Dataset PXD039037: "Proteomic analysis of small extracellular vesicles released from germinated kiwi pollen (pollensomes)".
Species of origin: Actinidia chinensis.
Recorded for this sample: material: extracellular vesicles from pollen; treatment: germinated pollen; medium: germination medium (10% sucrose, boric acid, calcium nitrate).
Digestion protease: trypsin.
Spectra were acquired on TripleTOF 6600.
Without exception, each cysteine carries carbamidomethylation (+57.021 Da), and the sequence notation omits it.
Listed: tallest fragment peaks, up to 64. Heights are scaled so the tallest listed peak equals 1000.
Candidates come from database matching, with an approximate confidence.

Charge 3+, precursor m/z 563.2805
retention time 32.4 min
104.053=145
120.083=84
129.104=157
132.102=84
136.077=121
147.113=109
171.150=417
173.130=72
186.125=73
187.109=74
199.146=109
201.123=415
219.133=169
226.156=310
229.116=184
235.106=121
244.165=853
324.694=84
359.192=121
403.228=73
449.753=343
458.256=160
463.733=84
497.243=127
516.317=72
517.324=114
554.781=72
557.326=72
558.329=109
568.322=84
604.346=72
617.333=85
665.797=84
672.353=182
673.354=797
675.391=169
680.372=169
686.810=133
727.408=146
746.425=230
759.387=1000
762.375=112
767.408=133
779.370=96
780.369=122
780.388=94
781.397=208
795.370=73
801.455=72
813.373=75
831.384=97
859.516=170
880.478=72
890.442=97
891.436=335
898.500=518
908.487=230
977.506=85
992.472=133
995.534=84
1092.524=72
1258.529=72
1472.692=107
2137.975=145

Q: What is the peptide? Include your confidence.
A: {"VVYAYTTMSDVVDPK": "confident"}

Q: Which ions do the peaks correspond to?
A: 104.053 imm M; 136.077 imm Y; 147.113 y1+; 171.150 a2+; 199.146 b2+; 226.156 y2-H2O+; 244.165 y2+; 359.192 y3+; 458.256 y4+; 557.326 y5+; 672.353 y6+; 759.387 y7+; 780.388 b7-H2O+; 1092.524 y10+

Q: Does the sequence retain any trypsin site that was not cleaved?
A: No, none.

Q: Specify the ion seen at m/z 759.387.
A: m/z 759.387 represents y7+, namely the last 7 residues (SDVVDPK), charge 1+.

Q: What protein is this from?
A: Pectinesterase (CEY00_Acc02758, A0A2R6RR27), residues 282 to 296.